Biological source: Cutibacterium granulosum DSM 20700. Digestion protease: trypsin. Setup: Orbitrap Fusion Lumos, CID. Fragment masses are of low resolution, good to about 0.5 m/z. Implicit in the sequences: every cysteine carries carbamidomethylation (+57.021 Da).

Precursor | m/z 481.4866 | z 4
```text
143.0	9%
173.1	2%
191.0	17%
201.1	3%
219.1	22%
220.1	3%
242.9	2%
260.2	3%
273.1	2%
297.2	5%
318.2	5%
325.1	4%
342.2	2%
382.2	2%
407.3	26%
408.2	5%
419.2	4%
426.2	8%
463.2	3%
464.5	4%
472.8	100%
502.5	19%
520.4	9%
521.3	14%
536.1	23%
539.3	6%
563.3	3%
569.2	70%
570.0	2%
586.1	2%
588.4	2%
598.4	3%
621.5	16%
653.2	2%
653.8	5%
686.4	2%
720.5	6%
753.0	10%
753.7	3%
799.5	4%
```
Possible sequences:
#1 SMVTPDMIGHTIGVHDGR	highly likely
PTMs: none; Formula: C80H131N25O26S2; Precursor error: +1.8 ppm; Intensity explained: 41%; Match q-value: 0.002; From protein: Small ribosomal subunit protein uS19 (rpsS, U1GDL4); Neutral mass: 1921.917 Da
Peak annotations: 191.0 a2, 201.1 b2-H2O, 219.1 b2, 318.2 b3, 419.2 b4, 502.5 y14³⁺, 536.1 y15³⁺, 569.2 y16³⁺, 720.5 b14²⁺, 753.0 y14²⁺